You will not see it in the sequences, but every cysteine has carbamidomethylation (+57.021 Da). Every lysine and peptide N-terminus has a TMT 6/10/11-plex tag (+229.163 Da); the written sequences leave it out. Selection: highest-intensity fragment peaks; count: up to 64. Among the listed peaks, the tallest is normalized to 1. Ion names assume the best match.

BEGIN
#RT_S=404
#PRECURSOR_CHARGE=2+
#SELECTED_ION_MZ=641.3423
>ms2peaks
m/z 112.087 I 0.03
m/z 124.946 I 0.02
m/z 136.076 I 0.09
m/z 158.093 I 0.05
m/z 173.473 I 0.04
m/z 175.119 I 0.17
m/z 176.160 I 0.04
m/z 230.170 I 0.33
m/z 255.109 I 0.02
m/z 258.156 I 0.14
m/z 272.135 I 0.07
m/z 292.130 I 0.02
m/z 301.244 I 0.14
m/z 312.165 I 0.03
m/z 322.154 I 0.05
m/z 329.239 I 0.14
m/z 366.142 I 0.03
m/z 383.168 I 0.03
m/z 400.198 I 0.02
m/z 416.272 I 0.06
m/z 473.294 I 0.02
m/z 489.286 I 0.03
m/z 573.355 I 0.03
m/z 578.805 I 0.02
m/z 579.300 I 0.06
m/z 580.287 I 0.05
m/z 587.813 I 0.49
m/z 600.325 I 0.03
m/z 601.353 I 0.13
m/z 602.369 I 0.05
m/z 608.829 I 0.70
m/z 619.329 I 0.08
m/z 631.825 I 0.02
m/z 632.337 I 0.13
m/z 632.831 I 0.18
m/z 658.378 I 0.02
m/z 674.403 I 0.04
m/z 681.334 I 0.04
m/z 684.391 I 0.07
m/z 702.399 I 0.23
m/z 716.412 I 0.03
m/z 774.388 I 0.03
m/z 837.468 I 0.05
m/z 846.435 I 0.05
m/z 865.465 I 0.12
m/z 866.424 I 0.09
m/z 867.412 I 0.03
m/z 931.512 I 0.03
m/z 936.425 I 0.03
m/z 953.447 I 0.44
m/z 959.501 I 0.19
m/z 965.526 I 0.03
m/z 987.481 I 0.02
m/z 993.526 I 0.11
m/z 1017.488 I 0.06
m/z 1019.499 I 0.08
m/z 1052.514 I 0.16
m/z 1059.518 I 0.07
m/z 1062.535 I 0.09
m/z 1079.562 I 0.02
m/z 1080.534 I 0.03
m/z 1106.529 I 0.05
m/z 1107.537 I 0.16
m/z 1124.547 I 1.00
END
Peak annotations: 953.447 y8; 230.170 cleaved tag; 702.399 b5; 632.831 precursor-17^2+; 175.119 y1; 329.239 b1; 301.244 a1; 601.353 b4; 632.337 precursor-18^2+; 865.465 b6; 993.526 b7; 136.076 immonium Y; 272.135 y2-17; 684.391 b5-18; 416.272 b2; 837.468 a6; 158.093 y1-17; 580.287 y4; 674.403 a5; 681.334 y5; 936.425 y8-17; 573.355 a4; 112.087 immonium R-17; 965.526 a7; 473.294 b3; 400.198 y3-17
ID: VSGQTYQNR
Probability: 0.99
PTMs: only the fixed ones | Formula: C51[13C]4H89N16[15N]O18 | Bond coverage: 8 of 8 | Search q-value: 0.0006 | Neutral mass: 1280.670 Da | Residues whose order the peaks leave open: none

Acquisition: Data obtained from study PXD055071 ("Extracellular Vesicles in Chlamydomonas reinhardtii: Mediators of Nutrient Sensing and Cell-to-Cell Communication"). The sample was sourced from Chlamydomonas reinhardtii. Sample conditions: material: extracellular vesicles from culture medium. Protease: trypsin. Note that the data were acquired on Orbitrap Fusion with HCD fragmentation.